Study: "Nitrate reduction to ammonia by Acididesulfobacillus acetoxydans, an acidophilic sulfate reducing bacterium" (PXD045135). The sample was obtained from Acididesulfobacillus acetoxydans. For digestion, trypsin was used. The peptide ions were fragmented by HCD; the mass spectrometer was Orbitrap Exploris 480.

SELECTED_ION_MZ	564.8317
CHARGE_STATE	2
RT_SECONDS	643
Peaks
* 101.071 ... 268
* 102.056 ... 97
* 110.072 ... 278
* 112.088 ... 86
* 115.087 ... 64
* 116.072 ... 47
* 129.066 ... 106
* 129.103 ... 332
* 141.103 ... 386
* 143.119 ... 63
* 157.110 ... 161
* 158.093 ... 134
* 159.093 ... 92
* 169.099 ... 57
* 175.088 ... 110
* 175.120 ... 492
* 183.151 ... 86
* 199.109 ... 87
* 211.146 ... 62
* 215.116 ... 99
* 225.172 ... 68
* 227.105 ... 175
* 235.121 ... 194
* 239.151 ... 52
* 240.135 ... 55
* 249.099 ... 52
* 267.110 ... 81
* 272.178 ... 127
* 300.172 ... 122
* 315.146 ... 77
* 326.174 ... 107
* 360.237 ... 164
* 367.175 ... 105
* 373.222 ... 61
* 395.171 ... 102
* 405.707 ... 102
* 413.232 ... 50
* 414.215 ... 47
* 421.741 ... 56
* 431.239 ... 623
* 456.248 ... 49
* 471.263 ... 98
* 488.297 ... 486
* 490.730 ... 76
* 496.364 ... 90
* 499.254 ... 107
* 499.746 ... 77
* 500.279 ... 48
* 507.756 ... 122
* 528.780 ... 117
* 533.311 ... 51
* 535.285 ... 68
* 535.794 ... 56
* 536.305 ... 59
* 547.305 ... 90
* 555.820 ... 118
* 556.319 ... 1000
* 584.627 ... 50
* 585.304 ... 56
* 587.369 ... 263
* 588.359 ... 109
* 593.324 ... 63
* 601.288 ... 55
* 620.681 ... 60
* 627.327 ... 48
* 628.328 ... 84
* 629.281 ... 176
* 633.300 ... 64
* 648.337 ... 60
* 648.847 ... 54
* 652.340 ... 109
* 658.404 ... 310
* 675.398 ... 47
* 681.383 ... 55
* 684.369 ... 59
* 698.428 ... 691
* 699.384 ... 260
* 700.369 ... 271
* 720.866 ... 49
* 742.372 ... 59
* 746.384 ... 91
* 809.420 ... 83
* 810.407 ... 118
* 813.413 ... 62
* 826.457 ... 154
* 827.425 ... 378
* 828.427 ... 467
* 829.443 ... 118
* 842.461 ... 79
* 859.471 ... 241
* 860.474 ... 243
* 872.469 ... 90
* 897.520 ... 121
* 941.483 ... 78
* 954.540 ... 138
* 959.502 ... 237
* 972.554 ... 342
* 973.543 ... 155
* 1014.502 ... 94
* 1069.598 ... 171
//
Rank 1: RILISDQAGR (confidence 99%)
Modified residues: none
Elemental formula: C47H85N17O15
Explained intensity: 33%
Bond coverage: 7 of 9
Source protein: Citramalate synthase (DEACI_0065, A0A8S0VVG6)
Position in protein: 388-397
Protein's organism: Acididesulfobacillus acetoxydans
Annotation:
m/z 101.071: imm. Q
m/z 112.088: imm. R-NH3
m/z 157.110: y(1)-H2O
m/z 158.093: y(1)-NH3
m/z 175.120: y(1)
m/z 215.116: y(2)-NH3
m/z 414.215: y(4)-NH3
m/z 431.239: y(4)
m/z 496.364: b(4)
m/z 556.319: parent-NH3(2+)
m/z 633.300: y(6)
m/z 698.428: b(6)
m/z 746.384: y(7)
m/z 859.471: y(8)
m/z 860.474: y(8) iso1
m/z 897.520: b(8)
m/z 954.540: b(9)
m/z 972.554: y(9)